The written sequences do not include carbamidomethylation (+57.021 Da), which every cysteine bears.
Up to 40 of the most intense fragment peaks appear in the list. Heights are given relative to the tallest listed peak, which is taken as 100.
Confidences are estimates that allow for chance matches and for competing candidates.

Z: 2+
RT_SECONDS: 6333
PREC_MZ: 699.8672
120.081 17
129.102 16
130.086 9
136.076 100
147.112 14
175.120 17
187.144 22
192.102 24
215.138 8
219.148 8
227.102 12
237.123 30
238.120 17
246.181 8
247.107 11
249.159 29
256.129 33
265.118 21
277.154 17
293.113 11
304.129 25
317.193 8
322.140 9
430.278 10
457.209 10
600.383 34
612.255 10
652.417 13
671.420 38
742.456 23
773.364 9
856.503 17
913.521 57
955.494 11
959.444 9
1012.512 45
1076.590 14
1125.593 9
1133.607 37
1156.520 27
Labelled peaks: 129.102 y1-H2O, 130.086 y1-NH3, 136.076 immonium Y, 147.112 y1, 246.181 y2, 256.129 b3-H2O, 955.494 y8, 1012.512 y9, 1125.593 y10
Possible sequences:
#1 ATTLGSYTVQMVK (prob. 0.90)
PTMs: none
Intensity explained: 29%
Protein: UPF0606 protein KIAA1549L (KIAA1549L, Q6ZVL6)
Protein positions: 1104-1116

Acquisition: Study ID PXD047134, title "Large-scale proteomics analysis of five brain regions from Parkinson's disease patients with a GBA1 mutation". The sample comes from Homo sapiens. Sample conditions: material: brain tissue; clinical group: idiopathic Parkinson's disease. Digestion was done with trypsin. Instrument: Q Exactive HF; fragmentation: HCD.